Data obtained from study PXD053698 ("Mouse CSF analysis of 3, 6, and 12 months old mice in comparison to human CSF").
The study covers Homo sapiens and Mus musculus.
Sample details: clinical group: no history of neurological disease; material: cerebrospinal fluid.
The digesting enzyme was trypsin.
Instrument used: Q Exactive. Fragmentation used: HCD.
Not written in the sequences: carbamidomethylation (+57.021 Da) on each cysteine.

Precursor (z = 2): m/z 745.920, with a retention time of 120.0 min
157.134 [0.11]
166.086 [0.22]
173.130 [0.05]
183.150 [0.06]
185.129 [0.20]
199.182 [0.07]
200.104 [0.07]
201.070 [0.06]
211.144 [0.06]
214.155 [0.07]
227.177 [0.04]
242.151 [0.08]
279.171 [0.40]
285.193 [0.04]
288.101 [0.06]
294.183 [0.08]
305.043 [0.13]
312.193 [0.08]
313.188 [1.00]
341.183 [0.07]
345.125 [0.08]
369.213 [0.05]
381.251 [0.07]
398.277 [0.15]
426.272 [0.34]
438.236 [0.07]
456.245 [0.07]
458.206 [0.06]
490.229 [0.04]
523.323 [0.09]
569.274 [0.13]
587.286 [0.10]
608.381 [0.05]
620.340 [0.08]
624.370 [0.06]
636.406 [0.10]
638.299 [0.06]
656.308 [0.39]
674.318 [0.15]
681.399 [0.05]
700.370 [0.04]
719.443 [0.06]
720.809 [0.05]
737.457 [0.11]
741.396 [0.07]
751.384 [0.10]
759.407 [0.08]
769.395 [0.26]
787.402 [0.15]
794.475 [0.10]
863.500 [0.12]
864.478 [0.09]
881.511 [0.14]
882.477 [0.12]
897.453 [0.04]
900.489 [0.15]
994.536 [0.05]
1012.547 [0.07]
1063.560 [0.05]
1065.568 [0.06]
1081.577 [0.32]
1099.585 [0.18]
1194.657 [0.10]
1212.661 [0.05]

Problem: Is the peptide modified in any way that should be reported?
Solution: Negative.

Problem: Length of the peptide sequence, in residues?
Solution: It has 14 residues.

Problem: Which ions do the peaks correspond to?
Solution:
a2 157.134
y1 166.086
internal LP-CO 183.150
b2 185.129
internal II-CO 199.182
internal AQ 200.104
internal LP 211.144
internal QL-CO 214.155
internal II 227.177
internal QL 242.151
y2 279.171
a3 285.193
internal PLT-H2O 294.183
internal PLT 312.193
b3 313.188
internal PLTG 369.213
a4 398.277
b4 426.272
internal PLTGS 456.245
b5 523.323
internal PLTGSM 587.286
b6 636.406
b7-H2O 719.443
b7 737.457
b8 794.475
b9-H2O 863.500
b9-NH3 864.478
b9 881.511
b10-H2O 994.536
b10 1012.547
y10 1065.568
b11-H2O 1081.577
b11 1099.585
b12-H2O 1194.657
b12 1212.661

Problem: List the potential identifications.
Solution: {"IAQLPLTGSMSIIF": "very strong, 99%"}

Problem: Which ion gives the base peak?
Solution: Assignment for m/z 313.188: b3, i.e. the first 3 residues (IAQ), charge 1+.

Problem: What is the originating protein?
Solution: Pigment epithelium-derived factor (SERPINF1, P36955, Homo sapiens), residues 263 to 276; number of other genes with the same peptide: 1.